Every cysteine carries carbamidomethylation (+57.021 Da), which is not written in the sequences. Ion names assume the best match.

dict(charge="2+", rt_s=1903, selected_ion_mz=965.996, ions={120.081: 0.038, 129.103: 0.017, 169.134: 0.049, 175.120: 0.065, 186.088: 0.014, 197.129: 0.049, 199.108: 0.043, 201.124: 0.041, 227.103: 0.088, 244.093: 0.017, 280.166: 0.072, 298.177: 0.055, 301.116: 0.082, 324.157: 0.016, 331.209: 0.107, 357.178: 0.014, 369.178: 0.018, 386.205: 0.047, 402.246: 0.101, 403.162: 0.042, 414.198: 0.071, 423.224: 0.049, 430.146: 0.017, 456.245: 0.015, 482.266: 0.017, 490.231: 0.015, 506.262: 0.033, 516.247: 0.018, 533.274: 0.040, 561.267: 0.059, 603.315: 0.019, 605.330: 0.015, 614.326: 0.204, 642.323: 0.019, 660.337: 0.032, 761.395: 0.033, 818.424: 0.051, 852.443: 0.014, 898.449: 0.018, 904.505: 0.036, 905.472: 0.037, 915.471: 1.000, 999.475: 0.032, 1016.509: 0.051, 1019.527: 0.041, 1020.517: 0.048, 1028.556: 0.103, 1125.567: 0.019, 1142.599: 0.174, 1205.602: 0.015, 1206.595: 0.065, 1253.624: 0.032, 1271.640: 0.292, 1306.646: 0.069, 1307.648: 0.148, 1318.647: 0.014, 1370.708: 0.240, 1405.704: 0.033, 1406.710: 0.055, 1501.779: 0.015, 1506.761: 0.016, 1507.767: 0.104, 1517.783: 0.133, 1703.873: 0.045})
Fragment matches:
120.081  F immonium
175.120  y1
186.088  b3
244.093  internal EN
301.116  b4
357.178  internal ENL
386.205  a5
402.246  y3
414.198  b5
456.245  internal VENL
490.231  internal FVEN
506.262  y9-NH3^2
533.274  a6
561.267  b6
614.326  y5
642.323  b7-H2O
660.337  b7
761.395  y6
818.424  y7
898.449  y8-NH3
915.471  y8
999.475  b10-NH3
1016.509  b10
1028.556  y9
1125.567  y10-NH3
1142.599  y10
1253.624  y11-H2O
1271.640  y11
1370.708  y12
1517.783  y13
Likeliest peptide: GGADLFVENLPGFPDNIR
Certainty: very high, 99%
Modifications: none; Formula: C87H131N23O27; Bond coverage: 13 of 17; Order not fixed by the main ion series: G1-A3, P14-D15, N16-I17

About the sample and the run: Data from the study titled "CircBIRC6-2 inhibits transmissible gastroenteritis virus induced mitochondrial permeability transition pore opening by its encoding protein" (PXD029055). The sample is from Sus scrofa domesticus. Experimental condition: strain: IPEC-J2; material: cells; genotype: overexpression of Flag-BIRC6-236aa; treatment: TGEV infection; dose: 1 MOI; time: 12 h after infection; extract: anti-Flag immunoprecipitate. The proteins were cleaved with trypsin. Instrument: Orbitrap Fusion Lumos (fragmentation by HCD).